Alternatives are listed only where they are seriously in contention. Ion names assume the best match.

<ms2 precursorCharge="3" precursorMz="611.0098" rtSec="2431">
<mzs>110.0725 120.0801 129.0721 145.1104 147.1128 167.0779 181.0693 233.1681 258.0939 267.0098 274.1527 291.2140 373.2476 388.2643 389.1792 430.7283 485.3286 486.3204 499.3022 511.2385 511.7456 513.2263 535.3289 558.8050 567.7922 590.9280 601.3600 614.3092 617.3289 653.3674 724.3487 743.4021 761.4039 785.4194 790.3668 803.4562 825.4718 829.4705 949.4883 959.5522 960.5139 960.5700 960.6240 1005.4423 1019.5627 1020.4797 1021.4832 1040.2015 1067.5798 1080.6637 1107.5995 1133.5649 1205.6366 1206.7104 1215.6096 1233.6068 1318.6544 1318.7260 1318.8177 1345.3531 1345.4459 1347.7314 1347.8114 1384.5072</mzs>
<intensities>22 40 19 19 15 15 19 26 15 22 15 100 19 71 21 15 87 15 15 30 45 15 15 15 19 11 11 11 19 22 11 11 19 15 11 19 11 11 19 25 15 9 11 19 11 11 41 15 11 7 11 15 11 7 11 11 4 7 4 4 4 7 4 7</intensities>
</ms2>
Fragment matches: [(120.0801, "immonium F"), (145.1104, "tag ion"), (274.1527, "b1"), (291.2140, "y1"), (388.2643, "y2"), (389.1792, "b2"), (485.3286, "y3"), (511.2385, "b7^2"), (567.7922, "b8^2"), (1021.4832, "b7"), (1205.6366, "a9"), (1215.6096, "b9-18"), (1233.6068, "b9")]
Leading candidate: [iTRAQ4plex]-EDFDRVDLVLPPK[iTRAQ4plex]
Match probability: 0.99
Chemical formula: C78[13C]6H135N19[15N]2O24
Precursor mass error: -3.0 ppm
Matched intensity: 40%
Cleavages seen: 8 of 12
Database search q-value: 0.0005
Protein: Fibronectin type III-like domain-containing protein (COLO4_16441, A0A1R3JHF4)
Location: 473-485
Protein's organism: Corchorus olitorius
Neutral mass: 1830.008 Da

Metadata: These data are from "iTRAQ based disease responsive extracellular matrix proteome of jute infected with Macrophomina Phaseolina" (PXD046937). The analysed material came from Corchorus olitorius. Sample conditions: run type: fraction series; material: seedling extracellular matrix; extract: CaCl2-extracted cell wall proteins; itraq mix: uninfected control (114), Macrophomina phaseolina infected 24 h (115), 48 h (116), 96 h (117); fraction: SCX fraction 3. Proteins were digested with trypsin. Acquired on TripleTOF 6600.